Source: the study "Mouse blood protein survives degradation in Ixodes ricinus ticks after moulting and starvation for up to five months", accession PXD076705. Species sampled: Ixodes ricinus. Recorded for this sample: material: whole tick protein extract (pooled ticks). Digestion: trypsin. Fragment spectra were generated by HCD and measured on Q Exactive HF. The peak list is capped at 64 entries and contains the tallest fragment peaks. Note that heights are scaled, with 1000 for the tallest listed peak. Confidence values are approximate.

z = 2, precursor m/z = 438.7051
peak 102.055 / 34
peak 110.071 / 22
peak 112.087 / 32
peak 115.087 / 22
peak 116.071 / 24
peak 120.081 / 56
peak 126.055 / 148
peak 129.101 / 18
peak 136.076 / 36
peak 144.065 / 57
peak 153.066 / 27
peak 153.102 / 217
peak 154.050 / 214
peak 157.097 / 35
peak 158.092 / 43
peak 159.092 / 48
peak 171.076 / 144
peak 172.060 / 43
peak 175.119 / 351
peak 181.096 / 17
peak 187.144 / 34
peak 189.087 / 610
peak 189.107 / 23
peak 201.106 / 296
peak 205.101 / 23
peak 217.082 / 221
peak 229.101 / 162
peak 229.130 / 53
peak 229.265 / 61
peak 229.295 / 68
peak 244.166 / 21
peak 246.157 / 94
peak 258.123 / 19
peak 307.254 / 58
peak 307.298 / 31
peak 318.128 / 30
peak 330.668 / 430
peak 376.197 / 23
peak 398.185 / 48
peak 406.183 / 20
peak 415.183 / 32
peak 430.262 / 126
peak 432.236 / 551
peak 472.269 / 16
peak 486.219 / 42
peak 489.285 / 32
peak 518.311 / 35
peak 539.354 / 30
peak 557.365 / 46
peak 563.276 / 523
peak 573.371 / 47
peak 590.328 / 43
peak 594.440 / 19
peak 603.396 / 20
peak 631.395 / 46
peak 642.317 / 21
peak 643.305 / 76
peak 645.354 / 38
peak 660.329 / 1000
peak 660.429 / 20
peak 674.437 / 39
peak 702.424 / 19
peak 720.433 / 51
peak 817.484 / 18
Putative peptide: SEPMWAR
Reliability: 0.99
Modified residues: none | Formula: C38H57N11O11S | Share of listed intensity explained: 68% | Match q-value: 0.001 | Stretches of unproven order: S1-E2
Interpreted peaks:
peak 102.055 / 34 <immonium E>
peak 110.071 / 22 <n/a>
peak 112.087 / 32 <immonium R-NH3>
peak 115.087 / 22 <n/a>
peak 116.071 / 24 <n/a>
peak 120.081 / 56 <n/a>
peak 126.055 / 148 <n/a>
peak 129.101 / 18 <n/a>
peak 136.076 / 36 <n/a>
peak 144.065 / 57 <n/a>
peak 153.066 / 27 <n/a>
peak 153.102 / 217 <n/a>
peak 154.050 / 214 <n/a>
peak 157.097 / 35 <n/a>
peak 158.092 / 43 <y1-NH3+>
peak 159.092 / 48 <immonium W>
peak 171.076 / 144 <n/a>
peak 172.060 / 43 <n/a>
peak 175.119 / 351 <y1+>
peak 181.096 / 17 <n/a>
peak 187.144 / 34 <n/a>
peak 189.087 / 610 <a2+>
peak 189.107 / 23 <n/a>
peak 201.106 / 296 <internal-PM-CO>
peak 205.101 / 23 <n/a>
peak 217.082 / 221 <b2+>
peak 229.101 / 162 <internal-PM>
peak 229.130 / 53 <y2-NH3+>
peak 229.265 / 61 <n/a>
peak 229.295 / 68 <n/a>
peak 244.166 / 21 <n/a>
peak 246.157 / 94 <y2+>
peak 258.123 / 19 <internal-WA>
peak 307.254 / 58 <n/a>
peak 307.298 / 31 <n/a>
peak 318.128 / 30 <internal-MW>
peak 330.668 / 430 <y5++>
peak 376.197 / 23 <n/a>
peak 398.185 / 48 <n/a>
peak 406.183 / 20 <n/a>
peak 415.183 / 32 <internal-PMW>
peak 430.262 / 126 <n/a>
peak 432.236 / 551 <y3+>
peak 472.269 / 16 <n/a>
peak 486.219 / 42 <internal-PMWA>
peak 489.285 / 32 <n/a>
peak 518.311 / 35 <n/a>
peak 539.354 / 30 <n/a>
peak 557.365 / 46 <n/a>
peak 563.276 / 523 <y4+>
peak 573.371 / 47 <n/a>
peak 590.328 / 43 <n/a>
peak 594.440 / 19 <n/a>
peak 603.396 / 20 <n/a>
peak 631.395 / 46 <n/a>
peak 642.317 / 21 <n/a>
peak 643.305 / 76 <y5-NH3+>
peak 645.354 / 38 <n/a>
peak 660.329 / 1000 <y5+>
peak 660.429 / 20 <n/a>
peak 674.437 / 39 <n/a>
peak 702.424 / 19 <n/a>
peak 720.433 / 51 <n/a>
peak 817.484 / 18 <n/a>